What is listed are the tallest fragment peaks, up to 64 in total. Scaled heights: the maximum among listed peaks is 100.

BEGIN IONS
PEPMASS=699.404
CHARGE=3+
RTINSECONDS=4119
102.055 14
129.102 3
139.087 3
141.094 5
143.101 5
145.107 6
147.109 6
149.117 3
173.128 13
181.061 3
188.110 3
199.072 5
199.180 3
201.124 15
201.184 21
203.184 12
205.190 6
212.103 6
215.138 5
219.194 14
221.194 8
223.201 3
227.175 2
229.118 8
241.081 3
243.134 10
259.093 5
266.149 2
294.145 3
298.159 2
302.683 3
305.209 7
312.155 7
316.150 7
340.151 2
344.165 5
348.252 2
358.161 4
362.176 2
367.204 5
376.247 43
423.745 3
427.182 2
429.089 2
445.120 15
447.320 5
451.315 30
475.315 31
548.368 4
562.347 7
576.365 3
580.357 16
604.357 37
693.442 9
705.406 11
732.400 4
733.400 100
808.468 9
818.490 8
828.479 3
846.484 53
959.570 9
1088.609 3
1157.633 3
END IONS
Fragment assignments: 451.315: y1; 580.357: y2; 693.442: y3; 808.468: y4; 376.247: b1; 475.315: b2; 604.357: b3; 733.400: b4; 846.484: b5; 959.570: b6; 1088.609: b7; 562.347: y2-18; 828.479: b5-18; 1157.633: b8-18; 348.252: a1; 447.320: a2; 576.365: a3; 705.406: a4; 818.490: a5; 173.128: internal-SL-28; 199.180: internal-LL-28; 201.124: internal-SL; 215.138: internal-EL-28; 227.175: internal-LL; 229.118: internal-VE; 241.081: internal-EE-18; 243.134: internal-EL; 259.093: internal-EE; 316.150: internal-SLD; 340.151: internal-VEE-18; 358.161: internal-VEE; 102.055: immonium E; 305.209: intact tag
Assignment: [iTRAQ8plex]-AVEELLESLDLEK[iTRAQ8plex] (confident)
Mods: an iTRAQ 8-plex tag on the N-terminus and an iTRAQ 8-plex tag on K13
Elemental formula: C79[13C]14H158N20[15N]2O31
Share of listed intensity explained: 73%
Bonds covered: 11 of 12
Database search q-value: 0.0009
Precursor neutral mass: 2095.190 Da
Order not fixed by the main ion series: S8-L9

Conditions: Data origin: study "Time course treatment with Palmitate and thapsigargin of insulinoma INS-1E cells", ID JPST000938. Source organism: Rattus rattus. Recorded for this sample: material: INS-1E insulinoma cells; strain: INS-1E. The proteins underwent trypsin digestion. Instrument: LTQ Orbitrap Velos; fragmentation: HCD.